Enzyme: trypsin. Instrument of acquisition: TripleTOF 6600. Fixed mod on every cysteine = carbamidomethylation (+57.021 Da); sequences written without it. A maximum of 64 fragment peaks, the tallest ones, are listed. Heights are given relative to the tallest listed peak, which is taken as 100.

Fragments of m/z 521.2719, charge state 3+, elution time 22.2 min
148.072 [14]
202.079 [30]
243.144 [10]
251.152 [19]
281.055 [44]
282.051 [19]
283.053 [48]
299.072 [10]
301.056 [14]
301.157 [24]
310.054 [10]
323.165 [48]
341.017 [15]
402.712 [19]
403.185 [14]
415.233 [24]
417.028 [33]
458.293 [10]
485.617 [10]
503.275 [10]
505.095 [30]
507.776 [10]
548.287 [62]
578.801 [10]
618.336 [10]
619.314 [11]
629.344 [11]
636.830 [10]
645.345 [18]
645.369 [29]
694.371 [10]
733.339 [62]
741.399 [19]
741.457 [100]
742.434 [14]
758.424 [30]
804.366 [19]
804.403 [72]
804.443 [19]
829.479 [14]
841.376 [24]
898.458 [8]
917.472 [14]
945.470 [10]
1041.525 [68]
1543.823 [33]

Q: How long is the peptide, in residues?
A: 14 residues in total.

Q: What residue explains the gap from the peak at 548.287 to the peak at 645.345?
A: Difference 97.058, in line with proline (P) (residue mass 97.053).

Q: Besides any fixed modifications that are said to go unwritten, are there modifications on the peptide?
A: None to report.

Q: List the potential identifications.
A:
* LHPEAPLADCTPLK - 0.99

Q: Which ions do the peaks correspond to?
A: b2 251.152, y5-17^2 301.157, b6^2 323.165, y7^2 402.712, b8^2 415.233, y4 458.293, y9^2 507.776, b5 548.287, y5 618.336, b6 645.345, y6 733.339, b7 758.424, y7 804.403, b8 829.479, y8 917.472

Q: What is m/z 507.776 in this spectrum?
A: The annotation at m/z 507.776 is y9^2, which stands for the last 9 residues (PLADCTPLK), charge 2+.

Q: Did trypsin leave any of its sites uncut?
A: No site was missed.